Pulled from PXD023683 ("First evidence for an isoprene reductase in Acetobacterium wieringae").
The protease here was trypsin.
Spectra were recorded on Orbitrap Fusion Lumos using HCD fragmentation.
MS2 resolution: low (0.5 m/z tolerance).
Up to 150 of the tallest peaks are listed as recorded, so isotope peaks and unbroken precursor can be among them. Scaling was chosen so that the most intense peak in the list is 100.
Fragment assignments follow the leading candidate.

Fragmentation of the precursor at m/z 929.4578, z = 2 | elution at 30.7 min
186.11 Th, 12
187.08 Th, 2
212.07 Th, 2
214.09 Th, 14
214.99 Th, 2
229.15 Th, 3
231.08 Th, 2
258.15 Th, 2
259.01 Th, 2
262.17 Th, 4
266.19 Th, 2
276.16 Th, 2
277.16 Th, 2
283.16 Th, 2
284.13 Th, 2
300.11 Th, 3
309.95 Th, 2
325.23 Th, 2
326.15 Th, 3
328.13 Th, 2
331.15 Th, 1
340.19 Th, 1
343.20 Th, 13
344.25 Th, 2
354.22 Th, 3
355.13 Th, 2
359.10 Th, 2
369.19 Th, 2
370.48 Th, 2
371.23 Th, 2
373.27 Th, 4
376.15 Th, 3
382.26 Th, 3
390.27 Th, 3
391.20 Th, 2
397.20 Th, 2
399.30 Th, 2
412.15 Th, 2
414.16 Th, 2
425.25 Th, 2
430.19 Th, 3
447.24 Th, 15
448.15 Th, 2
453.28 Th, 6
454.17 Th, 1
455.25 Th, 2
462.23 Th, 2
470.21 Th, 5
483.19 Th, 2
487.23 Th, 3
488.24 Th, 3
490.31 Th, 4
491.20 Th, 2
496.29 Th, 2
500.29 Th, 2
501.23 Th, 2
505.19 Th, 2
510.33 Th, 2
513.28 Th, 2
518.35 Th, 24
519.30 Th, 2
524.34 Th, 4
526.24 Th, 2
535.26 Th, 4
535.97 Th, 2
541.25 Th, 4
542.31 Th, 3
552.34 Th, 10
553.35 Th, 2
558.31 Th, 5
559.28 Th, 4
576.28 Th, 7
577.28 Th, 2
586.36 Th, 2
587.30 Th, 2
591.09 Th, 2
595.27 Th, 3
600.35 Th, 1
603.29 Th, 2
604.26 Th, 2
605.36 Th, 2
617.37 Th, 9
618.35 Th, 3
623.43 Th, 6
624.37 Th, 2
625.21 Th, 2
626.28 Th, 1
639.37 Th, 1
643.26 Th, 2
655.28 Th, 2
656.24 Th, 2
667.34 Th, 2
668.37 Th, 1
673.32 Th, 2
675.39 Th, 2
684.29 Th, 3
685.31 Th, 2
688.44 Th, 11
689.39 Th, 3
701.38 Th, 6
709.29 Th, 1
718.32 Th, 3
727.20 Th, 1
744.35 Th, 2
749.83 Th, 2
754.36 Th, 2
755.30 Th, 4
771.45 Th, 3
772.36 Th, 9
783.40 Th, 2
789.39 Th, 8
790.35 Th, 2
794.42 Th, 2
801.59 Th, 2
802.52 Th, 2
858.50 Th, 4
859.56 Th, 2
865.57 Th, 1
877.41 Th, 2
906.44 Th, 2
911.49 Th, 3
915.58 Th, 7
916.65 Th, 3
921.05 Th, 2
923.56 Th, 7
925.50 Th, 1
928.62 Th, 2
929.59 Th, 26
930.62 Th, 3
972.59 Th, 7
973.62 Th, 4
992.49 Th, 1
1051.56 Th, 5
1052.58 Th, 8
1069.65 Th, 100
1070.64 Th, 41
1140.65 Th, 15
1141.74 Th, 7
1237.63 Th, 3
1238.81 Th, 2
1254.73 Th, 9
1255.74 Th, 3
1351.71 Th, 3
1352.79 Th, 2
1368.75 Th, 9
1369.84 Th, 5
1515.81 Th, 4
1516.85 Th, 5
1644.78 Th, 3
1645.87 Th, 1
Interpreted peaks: y(2) = 276.16, y(3) = 390.27, y(4) = 447.24, y(5) = 518.35, y(6) = 617.37, y(7) = 688.44, y(8) = 801.59, y(10) = 915.58, y(11) = 972.59, y(12) = 1069.65, y(13) = 1140.65, y(14) = 1254.73, y(15) = 1368.75, y(16) = 1515.81, y(17) = 1644.78, b(2) = 214.09, b(3) = 343.20, b(4) = 490.31, b(5) = 604.26, b(6) = 718.32, b(7) = 789.39, y(3)-17 = 373.27, y(12)-18 = 1051.56, y(12)-17 = 1052.58, y(14)-17 = 1237.63, y(15)-17 = 1351.71, b(3)-18 = 325.23, b(3)-17 = 326.15, b(5)-17 = 587.30, b(6)-17 = 701.38, b(7)-18 = 771.45, b(7)-17 = 772.36, a(2) = 186.11, a(5) = 576.28, y(4) 13C = 448.15, b(4) 13C = 491.20, y(5) 13C = 519.30, y(6) 13C = 618.35, y(7) 13C = 689.39, b(7) 13C = 790.35, y(10) 13C = 916.65, y(11) 13C = 973.62, y(12) 13C = 1070.64, y(13) 13C = 1141.74, y(14)-17 13C = 1238.81, y(14) 13C = 1255.74, y(15)-17 13C = 1352.79, y(15) 13C = 1369.84, y(16) 13C = 1516.85, y(17) 13C = 1645.87
Possible peptides:
#1 NVEFNNAPGGGIAVAGNEK, probability 99%
Backbone bonds with an ion: 15 of 18; Precursor neutral mass: 1856.901 Da; Residues the ladder does not order: N1-V2, E18-K19